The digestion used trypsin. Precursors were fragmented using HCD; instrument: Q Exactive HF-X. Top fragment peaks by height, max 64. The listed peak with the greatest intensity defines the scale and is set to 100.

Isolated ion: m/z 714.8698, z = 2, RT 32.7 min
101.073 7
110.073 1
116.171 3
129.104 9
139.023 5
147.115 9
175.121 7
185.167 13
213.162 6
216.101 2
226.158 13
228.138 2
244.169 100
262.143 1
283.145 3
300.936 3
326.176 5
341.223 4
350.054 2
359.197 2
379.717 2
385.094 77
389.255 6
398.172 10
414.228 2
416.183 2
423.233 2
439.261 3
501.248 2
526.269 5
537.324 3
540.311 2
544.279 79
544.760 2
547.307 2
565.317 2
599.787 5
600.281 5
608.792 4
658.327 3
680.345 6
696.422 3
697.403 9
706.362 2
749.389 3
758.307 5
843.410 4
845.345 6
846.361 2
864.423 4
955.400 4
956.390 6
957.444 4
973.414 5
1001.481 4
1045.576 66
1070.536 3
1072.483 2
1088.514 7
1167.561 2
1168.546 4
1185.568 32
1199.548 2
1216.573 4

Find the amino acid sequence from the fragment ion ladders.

The 2+ precursor ion, m/z 714.8698, has neutral mass 1427.725 Da.

y-ion series, C-terminus onward, starting at 19.018 (water plus a proton):
y1 147.115: +128.097 = K
y2 244.169: +97.054 = P
y3 359.197: +115.028 = D
y? 749.389: +390.192 = unidentified residues
y? 864.423: +115.034 = D
y? 1001.481: +137.058 = H
y? 1088.514: +87.033 = S
y? 1216.573: +128.059 = Q
From: last y ion; to: whole peptide (MH+); difference: 212.16 = a gap consistent with L/I + V

We read the b series from the N-terminus, starting from a proton (1.007):
b2 213.162: +212.155 = a gap consistent with L/I + V
b3 341.223: +128.061 = Q
b5 565.317: +224.094 = a gap consistent with H + S
b6 680.345: +115.028 = D
b7 843.410: +163.065 = Y
b9 1070.536: +227.126 = a gap consistent with A + R, or L/I + N, or Q + V
b10 1185.568: +115.032 = D
Between the last b ion and the whole peptide (MH+ - H2O): 225.15 = a gap consistent with K + P

That gives (212.155 Da)QSHDY(227.126 Da)DPK; these steps do not settle the rest.

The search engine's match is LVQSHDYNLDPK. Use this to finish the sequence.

LV weighs 212.152, for the gap of 212.155.
NL weighs 227.127, for the gap of 227.126.
Calculated mass 1427.704 Da; observed 1427.725 Da.

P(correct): 99%
Fragment ions: imm Q = 101.073, imm H = 110.073, y_1-H2O = 129.104, y_1 = 147.115, a_2 = 185.167, b_2 = 213.162, y_2-H2O = 226.158, y_2 = 244.169, int. LDP = 326.176, b_3 = 341.223, y_3 = 359.197, y_8 2+ = 501.248, a_5 = 537.324, y_9 2+ = 544.760, b_5-H2O = 547.307, b_5 = 565.317, y_10-H2O 2+ = 599.787, y_10-NH3 2+ = 600.281, y_10 2+ = 608.792, y_11 2+ = 658.327, b_6 = 680.345, parent-NH3 2+ = 706.362, y_6 = 749.389, b_7 = 843.410, y_7 = 864.423, y_8 = 1001.481, b_9 = 1070.536, y_9 = 1088.514, b_10-H2O = 1167.561, b_10-NH3 = 1168.546, b_10 = 1185.568, y_10-NH3 = 1199.548, y_10 = 1216.573